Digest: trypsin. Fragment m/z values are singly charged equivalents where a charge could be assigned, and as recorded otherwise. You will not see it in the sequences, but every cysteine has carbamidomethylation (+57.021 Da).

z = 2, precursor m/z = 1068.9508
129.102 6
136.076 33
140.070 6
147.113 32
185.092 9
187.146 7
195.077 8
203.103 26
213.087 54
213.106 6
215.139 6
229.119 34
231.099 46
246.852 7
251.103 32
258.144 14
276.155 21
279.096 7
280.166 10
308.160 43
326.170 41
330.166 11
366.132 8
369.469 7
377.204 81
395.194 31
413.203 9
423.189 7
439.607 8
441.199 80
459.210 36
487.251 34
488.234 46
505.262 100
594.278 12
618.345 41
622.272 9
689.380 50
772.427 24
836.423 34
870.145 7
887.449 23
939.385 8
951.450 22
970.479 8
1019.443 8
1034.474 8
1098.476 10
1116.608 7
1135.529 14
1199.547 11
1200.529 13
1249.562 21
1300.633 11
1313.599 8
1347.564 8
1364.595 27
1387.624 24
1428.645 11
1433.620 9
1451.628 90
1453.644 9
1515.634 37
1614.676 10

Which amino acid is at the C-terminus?
Residue: lysine (K).

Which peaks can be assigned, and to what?
y1 (147.11) | y2 (276.16) | y3 (377.20) | y4 (505.26) | y5 (618.35) | y6 (689.38) | y7 (836.42) | y8 (951.45) | y9 (1098.48) | y13 (1515.63) | b2 (231.10) | b4 (459.21) | b5 (622.27) | y1-H2O (129.10) | y2-H2O (258.14) | y4-H2O (487.25) | y4-NH3 (488.23) | y8-CH4SO (887.45) | y10-CH4SO (1135.53) | y12-CH4SO (1364.60) | y13-CH4SO (1451.63) | b2-H2O (213.09) | b3-H2O (326.17) | b4-H2O (441.20) | a2 (203.10) | a5 (594.28) | TL-CO internal (187.15) | TL internal (215.14) | LD internal (229.12) | YS internal (251.10) | DY internal (279.10) | TLD internal (330.17) | DYS internal (366.13) | immonium Y (136.08)

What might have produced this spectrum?
ETLDYSDNTM[+15.9949]DM[+15.9949]AIQTEK, 0.99

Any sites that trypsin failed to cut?
No.